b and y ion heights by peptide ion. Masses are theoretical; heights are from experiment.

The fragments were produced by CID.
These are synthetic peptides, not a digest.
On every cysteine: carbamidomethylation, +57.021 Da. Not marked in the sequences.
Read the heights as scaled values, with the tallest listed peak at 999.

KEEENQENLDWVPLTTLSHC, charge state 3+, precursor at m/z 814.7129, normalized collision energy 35
316.107 ... 20 [y2]
403.139 ... 30 [y3]
464.731 ... 250 [y8^2]
514.266 ... 30 [y9^2]
516.230 ... 40 [b4]
557.754 ... 20 [b9^2]
607.305 ... 30 [y10^2]
615.268 ... 40 [b10^2]
617.271 ... 60 [y5]
630.273 ... 20 [b5]
708.307 ... 270 [b11^2]
718.319 ... 100 [y6]
721.361 ... 20 [y12^2]
758.332 ... 979 [b6]
778.382 ... 30 [y13^2]
806.368 ... 40 [b13^2]
831.403 ... 20 [y7]
862.910 ... 30 [b14^2]
887.374 ... 20 [b7]
906.933 ... 10 [y15^2]
913.434 ... 80 [b15^2]
928.456 ... 999 [y8]
963.954 ... 50 [y16^2]
1001.417 ... 20 [b8]
1020.500 ... 60 [b17^2]
1027.524 ... 100 [y9]
1028.476 ... 80 [y17^2]
1064.016 ... 40 [b18^2]
1092.997 ... 10 [y18^2]
1114.501 ... 20 [b9]
1132.545 ... 180 [b19^2]
1213.603 ... 30 [y10]
1229.528 ... 30 [b10]
1328.630 ... 20 [y11]
1415.607 ... 20 [b11]
1514.676 ... 100 [b12]

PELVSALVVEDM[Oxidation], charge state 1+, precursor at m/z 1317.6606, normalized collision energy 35
410.123 ... 10 [y3]
439.255 ... 220 [b4]
509.191 ... 60 [y4]
526.287 ... 60 [b5]
597.324 ... 100 [b6]
608.260 ... 40 [y5]
710.408 ... 619 [b7]
721.344 ... 100 [y6]
792.381 ... 70 [y7]
809.477 ... 999 [b8]
879.413 ... 150 [y8]
908.545 ... 829 [b9]
978.481 ... 30 [y9]
1037.588 ... 509 [b10]
1091.565 ... 40 [y10]
1152.615 ... 799 [b11]

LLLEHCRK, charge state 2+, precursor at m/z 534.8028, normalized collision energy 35
227.175 ... 250 [b2]
300.655 ... 120 [y4^2]
303.214 ... 40 [y2]
340.259 ... 90 [b3]
365.177 ... 50 [y5^2]
383.699 ... 30 [b6^2]
421.719 ... 999 [y6^2]
461.750 ... 190 [b7^2]
463.245 ... 190 [y3]
469.302 ... 150 [b4]
478.261 ... 290 [y7^2]
600.303 ... 519 [y4]
606.361 ... 110 [b5]
729.346 ... 440 [y5]
766.392 ... 100 [b6]
842.430 ... 450 [y6]
922.493 ... 60 [b7]
955.514 ... 20 [y7]

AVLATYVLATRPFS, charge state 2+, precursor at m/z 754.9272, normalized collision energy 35
284.197 ... 10 [b3]
355.234 ... 30 [b4]
396.224 ... 10 [y7^2]
456.282 ... 30 [b5]
506.272 ... 879 [y4]
527.290 ... 20 [y9^2]
577.814 ... 20 [y10^2]
580.345 ... 60 [b11^2]
607.320 ... 999 [y5]
613.332 ... 20 [y11^2]
619.345 ... 589 [b6]
669.874 ... 130 [y12^2]
678.357 ... 460 [y6]
702.406 ... 60 [b13^2]
718.413 ... 230 [b7]
719.409 ... 130 [y13^2]
791.441 ... 270 [y7]
831.497 ... 300 [b8]
890.509 ... 210 [y8]
902.535 ... 689 [b9]
1003.582 ... 619 [b10]
1053.573 ... 70 [y9]
1154.620 ... 70 [y10]
1159.683 ... 20 [b11]
1225.658 ... 30 [y11]

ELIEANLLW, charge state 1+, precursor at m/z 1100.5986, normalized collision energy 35
356.218 ... 25 [b3]
485.261 ... 13 [b4]
545.308 ... 25 [y4]
556.298 ... 25 [b5]
616.345 ... 25 [y5]
670.341 ... 139 [b6]
745.388 ... 38 [y6]
783.425 ... 759 [b7]
858.472 ... 38 [y7]
896.509 ... 999 [b8]

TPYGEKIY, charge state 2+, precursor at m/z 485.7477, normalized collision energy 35
182.081 ... 260 [y1]
199.108 ... 140 [b2]
295.165 ... 80 [y2]
338.669 ... 30 [b6^2]
362.171 ... 120 [b3]
386.697 ... 430 [y6^2]
395.211 ... 70 [b7^2]
419.193 ... 40 [b4]
423.260 ... 50 [y3]
435.224 ... 999 [y7^2]
548.235 ... 50 [b5]
552.303 ... 60 [y4]
609.324 ... 350 [y5]
676.330 ... 190 [b6]
772.388 ... 450 [y6]
789.414 ... 380 [b7]
869.440 ... 30 [y7]

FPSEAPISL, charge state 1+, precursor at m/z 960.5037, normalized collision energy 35
332.160 ... 20 [b3]
429.271 ... 929 [y4]
461.203 ... 110 [b4]
500.308 ... 310 [y5]
532.240 ... 999 [b5]
629.293 ... 160 [b6]
716.383 ... 70 [y7]
742.377 ... 969 [b7]
813.435 ... 160 [y8]
829.409 ... 500 [b8]

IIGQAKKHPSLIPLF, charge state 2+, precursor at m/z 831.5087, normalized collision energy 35
279.170 ... 31 [y2]
370.245 ... 31 [b7^2]
376.223 ... 343 [y3]
412.255 ... 31 [b4]
438.774 ... 16 [b8^2]
483.293 ... 31 [b5]
487.301 ... 16 [b9^2]
489.307 ... 47 [y4]
530.817 ... 94 [b10^2]
587.359 ... 94 [b11^2]
602.391 ... 16 [y5]
611.388 ... 47 [b6]
625.885 ... 31 [y11^2]
643.901 ... 812 [b12^2]
689.423 ... 31 [y6]
692.427 ... 219 [b13^2]
718.425 ... 172 [y13^2]
739.482 ... 343 [b7]
748.969 ... 765 [b14^2]
774.967 ... 62 [y14^2]
786.476 ... 172 [y7]
876.541 ... 62 [b8]
923.535 ... 125 [y8]
973.594 ... 31 [b9]
1051.630 ... 94 [y9]
1060.626 ... 172 [b10]
1173.710 ... 109 [b11]
1179.725 ... 47 [y10]
1250.762 ... 47 [y11]
1286.794 ... 999 [b12]
1383.847 ... 16 [b13]
1435.842 ... 31 [y13]

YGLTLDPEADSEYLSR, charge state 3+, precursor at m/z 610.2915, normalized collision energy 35
175.119 ... 37 [y1]
221.092 ... 74 [b2]
262.151 ... 74 [y2]
269.653 ... 111 [y4^2]
334.176 ... 74 [b3]
375.235 ... 469 [y3]
377.690 ... 136 [y6^2]
435.224 ... 173 [b4]
470.722 ... 99 [y8^2]
535.243 ... 99 [y9^2]
538.298 ... 999 [y4]
548.308 ... 579 [b5]
583.770 ... 888 [y10^2]
641.283 ... 444 [y11^2]
663.335 ... 691 [b6]
667.341 ... 247 [y5]
697.825 ... 247 [y12^2]
748.349 ... 456 [y13^2]
754.373 ... 210 [y6]
760.388 ... 62 [b7]
804.891 ... 296 [y14^2]
833.402 ... 136 [y15^2]
869.400 ... 173 [y7]
889.430 ... 197 [b8]
940.437 ... 111 [y8]
960.467 ... 99 [b9]
1069.480 ... 25 [y9]
1075.494 ... 136 [b10]
1162.526 ... 37 [b11]
1291.569 ... 185 [b12]

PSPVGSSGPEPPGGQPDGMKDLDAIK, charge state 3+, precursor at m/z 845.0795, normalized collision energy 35
282.145 ... 18 [b3]
331.234 ... 53 [y3]
381.213 ... 53 [b4]
438.235 ... 53 [b5]
495.768 ... 105 [y9^2]
525.267 ... 53 [b6]
559.345 ... 105 [y5]
601.808 ... 140 [y11^2]
612.299 ... 53 [b7]
665.837 ... 35 [y12^2]
669.320 ... 368 [b8]
674.372 ... 35 [y6]
694.348 ... 53 [y13^2]
722.859 ... 35 [y14^2]
766.373 ... 35 [b9]
771.385 ... 210 [y15^2]
802.467 ... 193 [y7]
819.911 ... 999 [y16^2]
895.416 ... 263 [b10]
933.507 ... 333 [y8]
961.470 ... 333 [y19^2]
987.947 ... 53 [b21^2]
990.529 ... 70 [y9]
992.468 ... 35 [b11]
1004.986 ... 228 [y20^2]
1044.489 ... 35 [b22^2]
1048.502 ... 175 [y21^2]
1077.013 ... 368 [y22^2]
1102.002 ... 105 [b23^2]
1105.556 ... 18 [y10]
1126.547 ... 88 [y23^2]
1137.521 ... 70 [b24^2]
1146.543 ... 70 [b13]
1175.073 ... 175 [y24^2]
1194.063 ... 70 [b25^2]
1202.609 ... 175 [y11]
1203.564 ... 105 [b14]
1218.589 ... 35 [y25^2]
1331.623 ... 53 [b15]
1543.702 ... 35 [b17]

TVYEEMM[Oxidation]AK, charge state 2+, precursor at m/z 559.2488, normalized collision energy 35
201.123 ... 180 [b2]
364.187 ... 40 [b3]
365.185 ... 40 [y3]
459.191 ... 480 [y7^2]
493.229 ... 30 [b4]
496.226 ... 60 [y4]
622.272 ... 20 [b5]
625.268 ... 110 [y5]
753.312 ... 10 [b6]
754.311 ... 140 [y6]
900.348 ... 20 [b7]
917.374 ... 999 [y7]
971.385 ... 20 [b8]

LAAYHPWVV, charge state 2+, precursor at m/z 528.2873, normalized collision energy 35
185.128 ... 190 [b2]
217.155 ... 70 [y2]
256.166 ... 50 [b3]
419.229 ... 40 [b4]
420.214 ... 90 [b7^2]
436.227 ... 20 [y7^2]
469.748 ... 999 [b8^2]
471.745 ... 90 [y8^2]
500.287 ... 390 [y4]
556.288 ... 220 [b5]
637.346 ... 50 [y5]
800.409 ... 110 [y6]
839.420 ... 180 [b7]
871.446 ... 649 [y7]
938.488 ... 589 [b8]
942.483 ... 110 [y8]